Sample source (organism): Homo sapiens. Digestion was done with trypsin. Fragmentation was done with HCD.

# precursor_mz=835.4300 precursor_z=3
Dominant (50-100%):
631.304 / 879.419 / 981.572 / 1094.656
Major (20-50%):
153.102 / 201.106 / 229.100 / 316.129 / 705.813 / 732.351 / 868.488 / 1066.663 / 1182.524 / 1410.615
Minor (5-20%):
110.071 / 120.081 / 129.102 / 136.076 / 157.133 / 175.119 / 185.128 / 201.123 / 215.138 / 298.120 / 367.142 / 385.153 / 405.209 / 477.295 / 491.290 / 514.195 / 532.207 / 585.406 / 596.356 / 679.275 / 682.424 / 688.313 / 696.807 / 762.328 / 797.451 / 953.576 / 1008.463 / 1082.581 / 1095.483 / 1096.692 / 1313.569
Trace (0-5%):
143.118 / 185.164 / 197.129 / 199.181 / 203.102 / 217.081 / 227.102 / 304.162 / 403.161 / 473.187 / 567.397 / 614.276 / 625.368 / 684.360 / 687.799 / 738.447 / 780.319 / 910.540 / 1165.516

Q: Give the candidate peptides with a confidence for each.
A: {"AIIIRN[+0.9840]GEIIPMSSEFTPETER": "99%"}

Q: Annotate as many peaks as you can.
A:
1094.656 b10
631.304 y5
981.572 b9
879.419 y7
705.813 y12++
868.488 b8
732.351 y6
201.106 int(PM-CO)
1182.524 y10
229.100 int(PM)
1066.663 a10
1410.615 y12
120.081 imm(F)
175.119 y1
1008.463 y8
682.424 b6
185.128 b2
696.807 y12-H2O++
532.207 int(PMSSE)
405.209 y3
157.133 a2
953.576 a9
491.290 b9++
1313.569 y11
679.275 int(PMSSEF)
596.356 b11++
567.397 b5
614.276 y5-NH3
403.161 int(PMSS)
304.162 y2
217.081 int(SE)
227.102 int(PE)